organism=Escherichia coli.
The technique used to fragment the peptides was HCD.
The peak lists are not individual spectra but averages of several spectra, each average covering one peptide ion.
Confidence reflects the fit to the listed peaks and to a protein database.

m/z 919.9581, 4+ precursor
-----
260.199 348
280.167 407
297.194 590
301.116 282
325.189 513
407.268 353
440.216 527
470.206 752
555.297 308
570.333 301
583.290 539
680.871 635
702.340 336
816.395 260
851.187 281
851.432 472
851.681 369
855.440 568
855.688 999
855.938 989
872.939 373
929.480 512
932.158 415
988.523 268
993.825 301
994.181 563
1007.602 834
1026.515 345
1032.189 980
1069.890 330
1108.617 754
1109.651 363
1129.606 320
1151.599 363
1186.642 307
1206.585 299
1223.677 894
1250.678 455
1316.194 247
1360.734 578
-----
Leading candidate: Q(pyro)FPNIDNAYMELGTNRADAVLHDTPNILYFIK
Probability correct: 0.90
PTMs: cyclisation to pyroglutamate on Q1; Elemental formula: C167H250N42O50S; Monoisotopic mass: 3675.8032 Da; Matched intensity: 63%; Source protein: Glutamine-binding periplasmic protein (glnH, P0AEQ3)
Matched peaks: 260.199 [y2] | 301.116 [int. DNA] | 325.189 [int. PNI] | 407.268 [y3] | 440.216 [int. PNID] | 470.206 [b4] | 555.297 [a5] | 570.333 [y4] | 583.290 [b5] | 680.871 [y11++] | 855.440 [y30++++] | 855.688 [y30++++ iso1] | 855.938 [y30++++ iso2] | 932.158 [y24+++] | 1007.602 [y8] | 1032.189 [y27+++] | 1069.890 [y28+++] | 1129.606 [y20++] | 1223.677 [y10] | 1250.678 [y22++] | 1316.194 [y23++] | 1360.734 [y11]